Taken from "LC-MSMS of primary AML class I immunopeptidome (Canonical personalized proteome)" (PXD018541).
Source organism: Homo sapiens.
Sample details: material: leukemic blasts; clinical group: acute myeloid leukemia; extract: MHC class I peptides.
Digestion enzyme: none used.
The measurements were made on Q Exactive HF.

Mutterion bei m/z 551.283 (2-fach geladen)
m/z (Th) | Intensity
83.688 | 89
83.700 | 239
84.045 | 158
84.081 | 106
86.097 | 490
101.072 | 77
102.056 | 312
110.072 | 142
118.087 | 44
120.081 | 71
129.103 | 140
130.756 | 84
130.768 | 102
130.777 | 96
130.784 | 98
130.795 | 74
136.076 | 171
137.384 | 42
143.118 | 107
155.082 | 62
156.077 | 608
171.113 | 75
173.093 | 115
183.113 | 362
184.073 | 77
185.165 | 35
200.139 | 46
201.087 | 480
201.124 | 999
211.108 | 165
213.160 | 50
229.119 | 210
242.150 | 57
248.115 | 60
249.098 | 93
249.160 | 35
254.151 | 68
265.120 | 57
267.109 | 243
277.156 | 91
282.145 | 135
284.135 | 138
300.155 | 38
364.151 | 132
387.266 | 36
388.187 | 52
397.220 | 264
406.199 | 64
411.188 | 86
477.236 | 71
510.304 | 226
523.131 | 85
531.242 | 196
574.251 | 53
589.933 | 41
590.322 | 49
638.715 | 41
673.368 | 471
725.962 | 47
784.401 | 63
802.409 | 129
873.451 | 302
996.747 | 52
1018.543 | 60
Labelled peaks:
| m/z | ion |
|---|---|
| 156.077 | y1 |
| 284.135 | y2 |
| 397.220 | y3 |
| 510.304 | y4 |
| 673.368 | y5 |
| 802.409 | y6 |
| 873.451 | y7 |
| 229.119 | b2 |
| 300.155 | b3 |
| 267.109 | y2-NH3 |
| 784.401 | y6-H2O |
| 211.108 | b2-H2O |
| 282.145 | b3-H2O |
| 411.188 | b4-H2O |
| 574.251 | b5-H2O |
| 102.056 | a1 |
| 201.124 | a2 |
| 143.118 | int. VA-CO |
| 171.113 | int. VA |
| 173.093 | int. AE-CO |
| 201.087 | int. AE |
| 242.150 | int. LQ |
| 249.160 | int. YL-CO |
| 277.156 | int. YL |
| 364.151 | int. AEY |
| 388.187 | int. EYL-H2O |
| 406.199 | int. EYL |
| 477.236 | int. AEYL |
| 84.045 | immonium E-H2O |
| 86.097 | immonium L/I |
| 101.072 | immonium Q |
| 110.072 | immonium H |
| 136.076 | immonium Y |
Likeliest peptide: EVAEYLLQH (almost certain)
Elemental formula: C50H76N12O16; Calculated monoisotopic mass: 1100.5502 Da; Cleavages seen: 7 of 8; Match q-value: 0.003; Protein's organism: Homo sapiens; Stretches of unproven order: E1-V2